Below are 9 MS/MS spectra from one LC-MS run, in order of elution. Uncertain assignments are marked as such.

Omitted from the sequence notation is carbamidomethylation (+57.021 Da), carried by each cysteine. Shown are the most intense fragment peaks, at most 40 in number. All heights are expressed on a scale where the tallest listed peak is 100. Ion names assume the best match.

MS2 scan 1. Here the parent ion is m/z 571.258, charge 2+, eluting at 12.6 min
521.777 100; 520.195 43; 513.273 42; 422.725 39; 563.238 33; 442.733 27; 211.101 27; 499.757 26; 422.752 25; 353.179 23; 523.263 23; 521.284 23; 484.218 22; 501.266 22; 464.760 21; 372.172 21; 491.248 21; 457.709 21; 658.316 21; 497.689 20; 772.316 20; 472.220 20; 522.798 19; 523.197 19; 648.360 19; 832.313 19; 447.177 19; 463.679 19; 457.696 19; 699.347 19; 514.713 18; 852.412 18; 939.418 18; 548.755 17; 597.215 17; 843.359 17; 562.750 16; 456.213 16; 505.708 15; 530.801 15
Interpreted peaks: 353.179 is b4-NH3 | 457.696 is y8²⁺ | 505.708 is y9-H2O²⁺ | 514.713 is y9²⁺ | 562.750 is prec-NH3²⁺ | 772.316 is y6
Candidates:
* LNAAHYS(+79.97)TGK (prob. 40%)
* LNAAHY(+79.97)STGK (prob. 40%)
* LNAAHYST(+79.97)GK (prob. 10%)
Too few site-determining ions to place the modification firmly.
Protein: RING-type E3 ubiquitin-protein ligase PPIL2 (PPIL2, Q13356)
Organism: Homo sapiens

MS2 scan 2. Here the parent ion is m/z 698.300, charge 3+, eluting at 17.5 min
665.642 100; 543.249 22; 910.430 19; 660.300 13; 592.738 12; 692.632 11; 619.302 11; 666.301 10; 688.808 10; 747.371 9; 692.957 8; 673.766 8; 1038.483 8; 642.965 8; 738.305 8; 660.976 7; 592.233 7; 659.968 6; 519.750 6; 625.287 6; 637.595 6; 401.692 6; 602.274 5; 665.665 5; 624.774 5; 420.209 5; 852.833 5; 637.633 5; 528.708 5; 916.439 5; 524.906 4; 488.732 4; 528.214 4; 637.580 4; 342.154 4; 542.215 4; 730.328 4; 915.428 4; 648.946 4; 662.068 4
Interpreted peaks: 420.209 is y4 | 519.750 is y9²⁺ | 528.214 is b9²⁺ | 543.249 is b10-H3PO4²⁺ | 592.233 is b10²⁺ | 602.274 is y6-NH3 | 619.302 is y6 | 624.774 is b11-H3PO4²⁺ | 625.287 is b6-H3PO4 | 665.642 is prec-H3PO4³⁺ | 673.766 is b11²⁺ | 688.808 is b12-H3PO4²⁺ | 692.632 is prec-NH3³⁺ | 730.328 is y7-NH3 | 747.371 is y7 | 910.430 is y8 | 1038.483 is y9
Candidates:
* S(+79.97)PPHHSGFQQYQQADASK (prob. 75%)
* SPPHHS(+79.97)GFQQYQQADASK (prob. 10%)
Too few site-determining ions to place the modification firmly.
Protein: Nonsense-mediated mRNA decay factor SMG7 (SMG7, Q92540)
Organism: Homo sapiens

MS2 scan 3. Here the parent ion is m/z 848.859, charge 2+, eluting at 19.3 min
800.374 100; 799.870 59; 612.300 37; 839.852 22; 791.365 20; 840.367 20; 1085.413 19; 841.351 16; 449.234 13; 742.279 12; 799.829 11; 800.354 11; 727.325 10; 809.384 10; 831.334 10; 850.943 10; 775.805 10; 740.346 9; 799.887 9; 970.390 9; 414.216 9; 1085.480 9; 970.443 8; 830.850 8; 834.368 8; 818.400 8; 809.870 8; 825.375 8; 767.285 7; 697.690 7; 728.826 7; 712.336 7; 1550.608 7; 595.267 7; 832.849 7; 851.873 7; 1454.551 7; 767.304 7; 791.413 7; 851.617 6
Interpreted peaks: 449.234 is y4 | 612.300 is y5 | 727.325 is y6 | 742.279 is b6 | 775.805 is b13²⁺ | 799.870 is prec-H3PO4²⁺ | 800.374 is prec-H3PO4²⁺ isotope | 839.852 is prec-H2O²⁺ | 970.390 is b8 | 1085.413 is b9 | 1550.608 is b13
Candidates:
* SRS(+79.97)TTELDDYSTNK (prob. 30%)
* S(+79.97)RSTTELDDYSTNK (prob. 25%)
* SRST(+79.97)TELDDYSTNK (prob. 20%)
* SRSTT(+79.97)ELDDYSTNK (prob. 10%)
Too few site-determining ions to place the modification firmly.
Protein: LIM domain only protein 7 (LMO7, Q8WWI1)
Organism: Homo sapiens

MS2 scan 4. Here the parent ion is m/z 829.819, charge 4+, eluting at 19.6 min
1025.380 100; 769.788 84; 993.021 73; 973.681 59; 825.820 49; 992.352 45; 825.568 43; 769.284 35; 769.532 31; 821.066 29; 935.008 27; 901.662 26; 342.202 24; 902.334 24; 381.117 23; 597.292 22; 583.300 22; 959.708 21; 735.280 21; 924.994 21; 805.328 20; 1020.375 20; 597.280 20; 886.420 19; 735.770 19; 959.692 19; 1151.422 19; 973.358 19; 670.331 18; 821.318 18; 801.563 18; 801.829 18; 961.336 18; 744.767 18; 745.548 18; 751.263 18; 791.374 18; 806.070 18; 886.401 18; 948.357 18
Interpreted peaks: 342.202 is b3 | 583.300 is y5 | 597.292 is b6-H2O | 670.331 is y6 | 769.284 is y28⁴⁺ | 769.532 is y28⁴⁺ isotope | 769.788 is y28⁴⁺ 2nd isotope | 805.328 is prec-H3PO4⁴⁺ | 821.318 is b8-H2O | 825.568 is prec-NH3⁴⁺ | 825.820 is prec-NH3⁴⁺ isotope | 886.401 is y8 | 935.008 is y25³⁺ | 973.358 is y26³⁺ | 992.352 is y27³⁺ | 1025.380 is y28³⁺ | 1151.422 is b21²⁺
Candidates:
* ELVGDTGS(+79.97)QEGDHEPS(+79.97)GSETEEDTSSSPHR (prob. 15%)
* ELVGDTGSQEGDHEPS(+79.97)GS(+79.97)ETEEDTSSSPHR (prob. 15%)
* ELVGDTGS(+79.97)QEGDHEPSGS(+79.97)ETEEDTSSSPHR (prob. 15%)
* ELVGDTGSQEGDHEPS(+79.97)GSET(+79.97)EEDTSSSPHR (prob. 5%)
* something unlisted (prob. 50%)
Too few site-determining ions to place the modification firmly.

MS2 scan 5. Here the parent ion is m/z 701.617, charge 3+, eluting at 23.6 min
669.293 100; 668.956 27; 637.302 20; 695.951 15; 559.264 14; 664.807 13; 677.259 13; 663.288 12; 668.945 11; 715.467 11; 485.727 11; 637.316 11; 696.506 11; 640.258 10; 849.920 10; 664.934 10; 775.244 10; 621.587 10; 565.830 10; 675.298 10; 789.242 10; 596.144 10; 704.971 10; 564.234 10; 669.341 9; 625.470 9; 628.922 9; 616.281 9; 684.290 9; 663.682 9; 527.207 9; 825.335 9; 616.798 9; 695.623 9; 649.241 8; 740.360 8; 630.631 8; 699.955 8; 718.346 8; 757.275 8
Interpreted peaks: 616.281 is y10²⁺ | 640.258 is y17³⁺ | 664.807 is y11²⁺ | 668.956 is prec-H3PO4³⁺ | 677.259 is b8-H3PO4 | 695.623 is prec-H2O³⁺ | 695.951 is prec-NH3³⁺ | 775.244 is b8
Candidates:
* (+42.01)-AAGGDHGS(+79.97)PDSYRS(+79.97)PLASR (prob. 25%)
* (+42.01)-AAGGDHGS(+79.97)PDSY(+79.97)RSPLASR (prob. 20%)
* (+42.01)-AAGGDHGS(+79.97)PDSYRSPLAS(+79.97)R (prob. 10%)
* something unlisted (prob. 45%)
Too few site-determining ions to place the modification firmly.

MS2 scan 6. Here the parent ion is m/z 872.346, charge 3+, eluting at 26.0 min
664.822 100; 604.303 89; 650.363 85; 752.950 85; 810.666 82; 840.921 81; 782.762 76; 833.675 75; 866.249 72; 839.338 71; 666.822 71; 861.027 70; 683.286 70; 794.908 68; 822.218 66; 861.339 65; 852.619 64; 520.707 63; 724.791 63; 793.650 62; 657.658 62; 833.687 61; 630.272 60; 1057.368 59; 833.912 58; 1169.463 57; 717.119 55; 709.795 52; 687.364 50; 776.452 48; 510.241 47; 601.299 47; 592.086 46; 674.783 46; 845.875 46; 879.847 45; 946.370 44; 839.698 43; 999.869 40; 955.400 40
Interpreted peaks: 520.707 is y9²⁺ | 601.299 is b5-NH3 | 674.783 is y12-NH3²⁺ | 683.286 is y12²⁺ | 687.364 is b6-H3PO4 | 839.338 is y7 | 839.698 is prec-H3PO4³⁺ | 879.847 is b16-H2O²⁺ | 946.370 is b17²⁺ | 1169.463 is y10
Candidates:
* KLDFNS(+79.97)PGGSS(+79.97)PVENSDCSTNSR (prob. 40%)
* KLDFNS(+79.97)PGGS(+79.97)SPVENSDCSTNSR (prob. 15%)
* KLDFNSPGGS(+79.97)S(+79.97)PVENSDCSTNSR (prob. 5%)
* something unlisted (prob. 40%)
Too few site-determining ions to place the modification firmly.

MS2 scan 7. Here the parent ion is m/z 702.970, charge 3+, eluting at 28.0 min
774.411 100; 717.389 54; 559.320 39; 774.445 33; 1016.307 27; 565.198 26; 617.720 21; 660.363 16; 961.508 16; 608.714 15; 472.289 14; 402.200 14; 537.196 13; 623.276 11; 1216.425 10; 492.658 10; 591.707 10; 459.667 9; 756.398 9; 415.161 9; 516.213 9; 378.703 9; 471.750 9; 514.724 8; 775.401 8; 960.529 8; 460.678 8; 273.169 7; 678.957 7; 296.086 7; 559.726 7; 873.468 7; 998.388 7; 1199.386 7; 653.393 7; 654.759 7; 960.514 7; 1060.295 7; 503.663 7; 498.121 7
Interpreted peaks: 378.703 is y8-H2O²⁺ | 471.750 is y10-H2O²⁺ | 472.289 is y4 | 498.121 is internal-SNES(+79.97) | 537.196 is b5 | 559.320 is y5 | 660.363 is y6 | 717.389 is y7 | 756.398 is y8-H2O | 774.411 is y8 | 873.468 is y9 | 960.514 is y10 | 1016.307 is b9-H2O | 1216.425 is b11-H2O
Candidates:
* TSSTCSNES(+79.97)LSVGGTSVTPR (prob. 35%)
* TSSTCS(+79.97)NESLSVGGTSVTPR (prob. 30%)
* TSS(+79.97)TCSNESLSVGGTSVTPR (prob. 10%)
* TS(+79.97)STCSNESLSVGGTSVTPR (prob. 10%)
* something unlisted (prob. 15%)
Too few site-determining ions to place the modification firmly.

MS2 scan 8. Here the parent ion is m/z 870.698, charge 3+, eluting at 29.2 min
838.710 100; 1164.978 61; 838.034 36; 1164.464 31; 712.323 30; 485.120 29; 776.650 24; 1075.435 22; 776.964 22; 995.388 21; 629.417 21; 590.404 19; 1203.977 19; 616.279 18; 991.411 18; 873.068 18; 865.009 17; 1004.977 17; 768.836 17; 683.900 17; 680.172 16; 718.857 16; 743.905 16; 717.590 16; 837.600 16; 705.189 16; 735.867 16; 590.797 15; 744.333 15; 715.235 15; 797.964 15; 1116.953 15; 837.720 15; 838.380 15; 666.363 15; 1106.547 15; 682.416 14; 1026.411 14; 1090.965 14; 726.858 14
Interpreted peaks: 712.323 is b14²⁺ | 838.034 is prec-H3PO4³⁺ | 865.009 is prec-NH3³⁺ | 995.388 is y17²⁺ | 1164.464 is y21²⁺ | 1203.977 is b23²⁺
Candidates:
* GPGAPGLAHLQES(+79.97)QAGS(+79.97)DTDVEEGK (prob. 40%)
* GPGAPGLAHLQES(+79.97)QAGSDT(+79.97)DVEEGK (prob. 15%)
* GPGAPGLAHLQESQAGS(+79.97)DT(+79.97)DVEEGK (prob. 5%)
* something unlisted (prob. 40%)
Too few site-determining ions to place the modification firmly.

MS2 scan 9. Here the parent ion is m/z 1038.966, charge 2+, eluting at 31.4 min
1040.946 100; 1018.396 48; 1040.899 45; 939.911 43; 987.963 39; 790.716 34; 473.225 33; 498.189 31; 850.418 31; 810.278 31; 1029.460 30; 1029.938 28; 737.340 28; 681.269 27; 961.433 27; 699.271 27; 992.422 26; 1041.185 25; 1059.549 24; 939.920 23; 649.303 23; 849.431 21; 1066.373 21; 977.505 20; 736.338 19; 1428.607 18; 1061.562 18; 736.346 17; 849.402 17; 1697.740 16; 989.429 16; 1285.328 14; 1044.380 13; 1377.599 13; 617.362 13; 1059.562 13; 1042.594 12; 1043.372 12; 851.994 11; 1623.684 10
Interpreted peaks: 649.303 is y5 | 736.338 is y6 | 849.431 is y7 | 1018.396 is b8 | 1059.562 is y9 | 1428.607 is b12
Candidates:
* LSDTTEY(+79.97)QPILSSYSHR (prob. 65%)
* LS(+79.97)DTTEYQPILSSYSHR (prob. 10%)
* LSDTT(+79.97)EYQPILSSYSHR (prob. 5%)
* something unlisted (prob. 20%)
Too few site-determining ions to place the modification firmly.
Protein: Regulation of nuclear pre-mRNA domain-containing protein 2 (RPRD2, Q5VT52)
Organism: Homo sapiens

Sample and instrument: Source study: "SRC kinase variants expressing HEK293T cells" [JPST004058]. Taxon: Homo sapiens. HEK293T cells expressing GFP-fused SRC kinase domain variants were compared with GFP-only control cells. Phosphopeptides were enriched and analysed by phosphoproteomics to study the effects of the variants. The sample: strain: HEK293T; material: cell lysate; extract: TiO2 phosphopeptide enrichment. Protease for the digest: trypsin.